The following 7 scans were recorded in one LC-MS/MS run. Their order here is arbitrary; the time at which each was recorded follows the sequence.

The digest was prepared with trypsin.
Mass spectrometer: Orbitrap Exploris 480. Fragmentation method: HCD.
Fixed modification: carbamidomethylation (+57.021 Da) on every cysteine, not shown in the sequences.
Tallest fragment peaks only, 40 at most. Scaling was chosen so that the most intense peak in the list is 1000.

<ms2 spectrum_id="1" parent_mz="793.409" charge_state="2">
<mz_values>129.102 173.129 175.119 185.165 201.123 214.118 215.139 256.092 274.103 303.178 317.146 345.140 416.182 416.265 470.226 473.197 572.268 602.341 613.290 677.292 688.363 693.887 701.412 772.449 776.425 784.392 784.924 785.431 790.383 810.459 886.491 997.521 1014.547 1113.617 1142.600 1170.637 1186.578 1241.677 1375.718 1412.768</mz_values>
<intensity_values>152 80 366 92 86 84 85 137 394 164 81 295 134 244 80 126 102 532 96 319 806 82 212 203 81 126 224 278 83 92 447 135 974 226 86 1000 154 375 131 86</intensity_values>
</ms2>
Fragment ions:
y1: 175.119
y2: 303.178
y3: 416.265
y4: 602.341
y5: 701.412
y6: 772.449
y7: 886.491
y8: 1014.547
y9: 1113.617
y10: 1170.637
y11: 1241.677
b3: 274.103
b4: 345.140
b5: 416.182
b6: 473.197
b7: 572.268
y8-NH3: 997.521
b3-H2O: 256.092
a4: 317.146
Leading candidate: ASDAAGVQNAVWLQR
Est. probability: 99%
Runners-up: nothing close
tR = 67.3 min

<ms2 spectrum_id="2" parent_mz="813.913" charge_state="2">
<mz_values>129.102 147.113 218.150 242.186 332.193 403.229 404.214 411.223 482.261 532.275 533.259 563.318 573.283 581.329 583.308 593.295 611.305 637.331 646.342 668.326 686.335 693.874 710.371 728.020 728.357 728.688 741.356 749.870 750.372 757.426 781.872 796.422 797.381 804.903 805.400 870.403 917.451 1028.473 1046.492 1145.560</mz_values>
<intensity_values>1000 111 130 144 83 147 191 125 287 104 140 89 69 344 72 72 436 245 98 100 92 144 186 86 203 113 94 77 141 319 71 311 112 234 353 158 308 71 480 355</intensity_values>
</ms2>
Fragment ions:
y1: 147.113
y2: 218.150
y3: 332.193
y4: 403.229
y5: 532.275
y7: 757.426
y8: 917.451
y9: 1046.492
y10: 1145.560
y10²⁺: 573.283
y11²⁺: 637.331
y12²⁺: 693.874
b4: 482.261
b5: 581.329
b6: 710.371
b7: 870.403
y1-H2O: 129.102
y9-H2O: 1028.473
b5-H2O: 563.318
p-H2O²⁺: 804.903
p-NH3²⁺: 805.400
int. IK: 242.186
Leading candidate: (pyro)-QEIKVECPKEANAK
Est. probability: 99%
Runners-up: nothing close
tR = 43.0 min

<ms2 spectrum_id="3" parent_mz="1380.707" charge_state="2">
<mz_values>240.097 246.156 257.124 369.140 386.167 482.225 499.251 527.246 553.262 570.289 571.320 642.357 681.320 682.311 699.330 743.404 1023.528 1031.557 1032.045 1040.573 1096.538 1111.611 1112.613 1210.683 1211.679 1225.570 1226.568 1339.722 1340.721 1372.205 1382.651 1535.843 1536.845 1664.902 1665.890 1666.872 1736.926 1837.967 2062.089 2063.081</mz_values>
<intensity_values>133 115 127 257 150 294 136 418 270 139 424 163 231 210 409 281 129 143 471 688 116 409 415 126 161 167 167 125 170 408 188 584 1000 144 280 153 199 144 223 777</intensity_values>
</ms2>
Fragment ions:
y2: 246.156
y5: 571.320
y6: 642.357
y7: 743.404
y10: 1040.573
y11: 1111.611
y12: 1210.683
y13: 1339.722
y15: 1535.843
y20: 2062.089
b2: 257.124
b3: 386.167
b4: 499.251
b5: 570.289
b6: 699.330
b11: 1225.570
b2-NH3: 240.097
b3-NH3: 369.140
b4-NH3: 482.225
b5-NH3: 553.262
b6-H2O: 681.320
p-NH3²⁺: 1372.205
int. PQTAE: 527.246
y11 13C: 1112.613
y12 13C: 1211.679
b11 13C: 1226.568
y13 13C: 1340.721
y15 13C: 1536.845
Leading candidate: QQELAEPQTAEPVEVAPTVTAPVEAR
Est. probability: 99%
Runners-up: nothing close
tR = 81.1 min

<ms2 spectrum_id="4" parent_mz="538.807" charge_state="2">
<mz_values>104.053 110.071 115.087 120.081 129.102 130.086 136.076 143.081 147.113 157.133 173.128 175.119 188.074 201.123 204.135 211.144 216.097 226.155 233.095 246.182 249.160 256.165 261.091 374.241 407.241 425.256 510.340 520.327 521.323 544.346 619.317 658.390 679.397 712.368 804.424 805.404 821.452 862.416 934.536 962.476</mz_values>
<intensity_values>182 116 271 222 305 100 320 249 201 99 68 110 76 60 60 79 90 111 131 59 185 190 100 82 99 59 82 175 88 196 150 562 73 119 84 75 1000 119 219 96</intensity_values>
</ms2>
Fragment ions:
y1: 147.113
y2: 246.182
y3: 374.241
y5: 544.346
y6: 658.390
y7: 821.452
y8: 934.536
b2: 143.081
b3: 256.165
y1-H2O: 129.102
y1-NH3: 130.086
y7-NH3: 804.424
a2: 115.087
Y immonium: 136.076
Leading candidate: AAIYNGLQVK
Est. probability: 99%
Runners-up: nothing close
tR = 54.9 min

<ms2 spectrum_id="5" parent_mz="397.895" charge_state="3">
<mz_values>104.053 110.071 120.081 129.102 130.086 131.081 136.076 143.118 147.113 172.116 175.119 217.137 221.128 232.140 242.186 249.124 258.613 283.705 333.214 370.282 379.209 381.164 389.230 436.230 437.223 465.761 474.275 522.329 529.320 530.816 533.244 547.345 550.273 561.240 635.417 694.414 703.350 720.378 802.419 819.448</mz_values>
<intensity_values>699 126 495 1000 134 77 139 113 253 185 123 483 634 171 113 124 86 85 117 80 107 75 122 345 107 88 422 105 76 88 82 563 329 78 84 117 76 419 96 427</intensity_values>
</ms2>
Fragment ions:
y1: 175.119
y2: 232.140
y3: 379.209
y4: 436.230
y5: 550.273
y7: 720.378
y8: 819.448
y9²⁺: 474.275
y10²⁺: 530.816
b5: 529.320
y5-NH3: 533.244
y7-NH3: 703.350
y8-NH3: 802.419
y9-NH3²⁺: 465.761
a2: 217.137
int. IK: 242.186
M immonium: 104.053
F immonium: 120.081
Leading candidate: MIKVGINGFGR
Est. probability: 99%
Runners-up: nothing close
tR = 59.6 min

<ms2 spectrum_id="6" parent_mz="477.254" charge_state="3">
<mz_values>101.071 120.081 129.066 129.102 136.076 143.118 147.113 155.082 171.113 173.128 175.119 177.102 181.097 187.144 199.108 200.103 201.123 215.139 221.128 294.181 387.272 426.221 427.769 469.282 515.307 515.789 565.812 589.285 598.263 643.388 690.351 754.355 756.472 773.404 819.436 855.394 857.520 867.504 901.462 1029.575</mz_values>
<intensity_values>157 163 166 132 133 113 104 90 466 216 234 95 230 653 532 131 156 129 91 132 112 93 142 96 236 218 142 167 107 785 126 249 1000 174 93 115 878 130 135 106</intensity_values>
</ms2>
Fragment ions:
y1: 175.119
y4: 426.221
y5: 589.285
y7: 773.404
y8: 901.462
b2: 215.139
a2: 187.144
Q immonium: 101.071
Y immonium: 136.076
Leading candidate: TLNSLQALYGHGR
Est. probability: 99%
Runners-up: nothing close
Likely co-fragmented peptide: PTIQQLVR (2+, m/z 477.79): b2 199.108, y3 387.272, y5 643.388, y6 756.472, y7 857.520
tR = 56.9 min

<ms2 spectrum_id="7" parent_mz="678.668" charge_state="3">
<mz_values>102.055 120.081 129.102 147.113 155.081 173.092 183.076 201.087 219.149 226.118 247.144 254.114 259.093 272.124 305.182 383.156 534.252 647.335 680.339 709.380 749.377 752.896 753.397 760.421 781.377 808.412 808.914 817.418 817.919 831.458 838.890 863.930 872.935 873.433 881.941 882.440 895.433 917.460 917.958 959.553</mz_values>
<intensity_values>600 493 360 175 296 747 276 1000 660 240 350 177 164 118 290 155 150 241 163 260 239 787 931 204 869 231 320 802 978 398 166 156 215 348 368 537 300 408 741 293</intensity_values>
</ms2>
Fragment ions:
y1: 147.113
y3: 305.182
y5: 534.252
y6: 647.335
y7: 760.421
y8: 831.458
y9: 959.553
y13²⁺: 709.380
y14²⁺: 752.896
y15²⁺: 817.418
y16²⁺: 881.941
y17²⁺: 917.460
b2: 201.087
b3: 272.124
y1-H2O: 129.102
y15-H2O²⁺: 808.412
y16-H2O²⁺: 872.935
y16-NH3²⁺: 873.433
b2-H2O: 183.076
b3-H2O: 254.114
b4-H2O: 383.156
a1: 102.055
a2: 173.092
int. EE: 259.093
y14²⁺ 13C: 753.397
y15-H2O²⁺ 13C: 808.914
y15²⁺ 13C: 817.919
y16²⁺ 13C: 882.440
y17²⁺ 13C: 917.958
Leading candidate: EAAEESSEEIKALLNDGTK
Est. probability: 99%
Runners-up: nothing close
tR = 71.5 min